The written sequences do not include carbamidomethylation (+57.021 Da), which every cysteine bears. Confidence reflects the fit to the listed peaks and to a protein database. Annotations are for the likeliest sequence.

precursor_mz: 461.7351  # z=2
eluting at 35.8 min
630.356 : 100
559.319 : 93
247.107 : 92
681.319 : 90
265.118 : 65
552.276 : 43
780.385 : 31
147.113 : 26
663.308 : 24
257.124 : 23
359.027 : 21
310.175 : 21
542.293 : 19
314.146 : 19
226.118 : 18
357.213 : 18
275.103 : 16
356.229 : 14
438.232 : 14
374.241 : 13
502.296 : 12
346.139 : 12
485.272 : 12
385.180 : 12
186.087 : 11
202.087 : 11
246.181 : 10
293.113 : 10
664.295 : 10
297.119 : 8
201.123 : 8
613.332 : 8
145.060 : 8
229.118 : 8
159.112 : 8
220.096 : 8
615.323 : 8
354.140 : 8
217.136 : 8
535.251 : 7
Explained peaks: 147.113 y1 | 186.087 internal-GQ | 246.181 y2 | 257.124 internal-QQ | 265.118 a2 | 275.103 b2-H2O | 293.113 b2 | 314.146 internal-GQQ | 346.139 b3-H2O | 356.229 y3-H2O | 357.213 y3-NH3 | 374.241 y3 | 385.180 internal-AGQQ | 485.272 y4-NH3 | 502.296 y4 | 542.293 y5-NH3 | 559.319 y5 | 613.332 y6-NH3 | 630.356 y6
Top candidate: EYAGQQVK
Estimated probability: 99%
Not ruled out: nothing close
Mods: none
Monoisotopic mass: 921.4556 Da
Cleavages seen: 6 of 7
Protein: Chaperone protein HtpG (htpG, P61184)
Order not shown by the fragments: E1-Y2

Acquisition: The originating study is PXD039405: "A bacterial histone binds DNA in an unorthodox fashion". Sample details: organism: Bdellovibrio bacteriovorus; material: cells; extract: whole cell extract; method: Q Exactive, HCD, 120 min gradient. Peptides were produced with trypsin as the protease. Peptide fragmentation: HCD.